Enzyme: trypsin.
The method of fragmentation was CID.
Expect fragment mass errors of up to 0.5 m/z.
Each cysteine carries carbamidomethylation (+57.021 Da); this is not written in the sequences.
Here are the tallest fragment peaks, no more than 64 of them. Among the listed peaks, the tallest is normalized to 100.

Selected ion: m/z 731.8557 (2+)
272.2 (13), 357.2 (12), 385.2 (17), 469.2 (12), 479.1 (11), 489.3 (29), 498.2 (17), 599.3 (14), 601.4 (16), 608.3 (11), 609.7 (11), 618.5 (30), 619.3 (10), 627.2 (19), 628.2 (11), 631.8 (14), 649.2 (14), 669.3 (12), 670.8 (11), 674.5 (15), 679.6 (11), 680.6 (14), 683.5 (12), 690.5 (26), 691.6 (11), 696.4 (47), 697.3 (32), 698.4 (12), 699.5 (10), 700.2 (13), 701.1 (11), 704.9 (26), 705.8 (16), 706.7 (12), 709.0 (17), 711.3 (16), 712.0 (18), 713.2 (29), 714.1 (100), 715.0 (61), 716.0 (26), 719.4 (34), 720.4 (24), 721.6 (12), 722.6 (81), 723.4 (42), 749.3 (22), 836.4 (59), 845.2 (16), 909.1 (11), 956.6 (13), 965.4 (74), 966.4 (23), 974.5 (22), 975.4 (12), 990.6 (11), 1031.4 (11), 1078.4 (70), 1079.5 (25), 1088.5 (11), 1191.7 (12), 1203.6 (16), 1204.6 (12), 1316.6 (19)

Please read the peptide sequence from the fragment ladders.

With m/z 731.8557 and charge 2+, the precursor has a neutral mass of 1461.697 Da.

Series: y; read from: C-terminus; start: water plus a proton (19.018):
y? 489.3: +470.3 = a gap, not read here
y? 618.5: +129.2 = E
y? 749.3: +130.8 = M
y? 836.4: +87.1 = S
y? 965.4: +129.0 = E
y? 1078.4: +113.0 = L/I
y? 1191.7: +113.3 = L/I
Delta mass, final y ion to intact peptide (MH+): 271.0 = possibly D + R

b fragments, read from the N-terminus, starting with one proton (1.007):
b? 272.2: +271.2 = possibly D + R
b? 385.2: +113.0 = L/I
b? 498.2: +113.0 = L/I
b? 627.2: +129.0 = E
b? 974.5: +347.3 = a gap, not read here
b? 1031.4: +56.9 = G
b? 1088.5: +57.1 = G
b? 1203.6: +115.1 = D
b? 1316.6: +113.0 = L/I
(MH+ - H2O) less the final b ion: 128.1 = K/Q

Result: {271.2}LLESMEGGDL(K/Q), incomplete where a mass is shown. L is written for L/I.

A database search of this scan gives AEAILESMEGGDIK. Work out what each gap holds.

271.2: AEA, 271.117 by calculation
The whole peptide comes to 1461.702 Da, against 1461.697 measured.

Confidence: 99%
Explained peaks: y5 at 489.3 | y6 +E at 618.5 | y7 +M at 749.3 | y8 +S at 836.4 | y9 +E at 965.4 | y10 +L at 1078.4 | y11 +I at 1191.7 | y12²⁺ +A at 631.8 | y13²⁺ +E at 696.4 | b3 +AEA at 272.2 | b4 +I at 385.2 | b5 +L at 498.2 | b6 +E at 627.2 | b9 +SME at 974.5 | b10 +G at 1031.4 | b11 +G at 1088.5 | b12 +D at 1203.6 | b13 +I at 1316.6 | a6 at 599.3 | a4 or y3-H2O at 357.2 | prec-H2O²⁺ at 722.6 | y6 13C at 619.3 | y9 13C at 966.4 | b9 13C at 975.4 | y10 13C at 1079.5 | b12 13C at 1204.6